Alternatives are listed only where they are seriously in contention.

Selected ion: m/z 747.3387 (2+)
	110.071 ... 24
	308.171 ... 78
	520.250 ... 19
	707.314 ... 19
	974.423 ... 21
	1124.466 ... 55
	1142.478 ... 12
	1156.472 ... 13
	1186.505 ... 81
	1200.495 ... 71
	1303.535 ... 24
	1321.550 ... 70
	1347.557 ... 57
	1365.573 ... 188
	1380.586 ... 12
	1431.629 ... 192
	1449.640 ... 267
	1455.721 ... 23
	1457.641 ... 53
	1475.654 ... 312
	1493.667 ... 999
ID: LGHPDTLNQGEFK + a calcium ion in place of two protons (+37.947 Da) (site open) (0.40) / anything else (0.60)
Observed mass: 1492.663 Da
Peaks accounted for: 110.07 Imm-H, 308.17 b3, 520.25 b5, 974.42 y8, 1186.51 y10, 1200.50 b11, 1347.56 b12, 1380.59 y12, 1493.67 parent

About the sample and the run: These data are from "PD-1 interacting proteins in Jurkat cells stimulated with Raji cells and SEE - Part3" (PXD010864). The sample was obtained from Homo sapiens. The digestion used trypsin. MS/MS acquired on Orbitrap Fusion Lumos. The software merged each recognised isotope cluster into one peak at charge 1.